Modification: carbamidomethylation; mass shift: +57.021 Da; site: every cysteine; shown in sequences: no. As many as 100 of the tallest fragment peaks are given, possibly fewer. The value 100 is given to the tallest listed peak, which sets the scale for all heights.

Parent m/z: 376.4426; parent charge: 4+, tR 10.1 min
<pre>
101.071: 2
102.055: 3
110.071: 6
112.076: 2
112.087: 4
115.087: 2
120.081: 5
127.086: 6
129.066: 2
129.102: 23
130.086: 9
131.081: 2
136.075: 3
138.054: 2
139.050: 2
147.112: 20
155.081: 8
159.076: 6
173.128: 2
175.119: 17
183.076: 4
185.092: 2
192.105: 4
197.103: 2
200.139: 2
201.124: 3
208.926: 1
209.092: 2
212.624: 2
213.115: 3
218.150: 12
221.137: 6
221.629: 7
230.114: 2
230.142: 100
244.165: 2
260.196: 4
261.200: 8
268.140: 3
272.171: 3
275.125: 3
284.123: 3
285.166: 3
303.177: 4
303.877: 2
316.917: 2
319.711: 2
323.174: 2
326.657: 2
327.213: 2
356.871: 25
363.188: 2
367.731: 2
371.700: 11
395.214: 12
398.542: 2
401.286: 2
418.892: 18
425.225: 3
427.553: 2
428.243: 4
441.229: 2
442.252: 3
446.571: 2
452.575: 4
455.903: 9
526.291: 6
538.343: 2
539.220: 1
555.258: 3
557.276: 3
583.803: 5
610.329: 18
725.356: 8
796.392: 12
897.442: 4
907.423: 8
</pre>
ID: M(ox)TADGRLPADQRR
How sure: 0.99
Modified residues: oxidation on M1
Molecular formula: C59H103N23O21S
Calculated monoisotopic mass: 1501.7420 Da
Matched intensity: 48%
Cleavages seen: 10 of 12
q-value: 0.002
Annotated peaks:
101.071	imm. Q
112.087	imm. R-NH3
175.119	y(1)+
185.092	b(2)-CH4SO+
192.105	y(4)+++
221.629	y(3)-NH3++
230.142	y(3)++
284.123	int. PAD
285.166	int. QR
323.174	y(5)++
327.213	int. GRL
356.871	y(9)+++
363.188	y(6)-NH3++
371.700	y(6)++
395.214	y(10)+++
418.892	y(11)+++
428.243	y(7)++
442.252	y(3)-NH3+
452.575	y(12)+++
526.291	y(9)-NH3++
557.276	y(4)-NH3+
583.803	y(10)-NH3++

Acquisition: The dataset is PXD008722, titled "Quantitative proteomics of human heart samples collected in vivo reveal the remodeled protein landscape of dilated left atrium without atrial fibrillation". Species: Homo sapiens. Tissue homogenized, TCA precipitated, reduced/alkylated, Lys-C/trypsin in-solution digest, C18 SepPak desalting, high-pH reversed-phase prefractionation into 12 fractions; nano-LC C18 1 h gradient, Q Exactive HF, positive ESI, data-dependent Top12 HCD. Sample details: material: right atrium biopsy; clinical group: mitral valve regurgitation; fraction: 12. Proteins were subjected to digestion with trypsin. Fragmentation by HCD.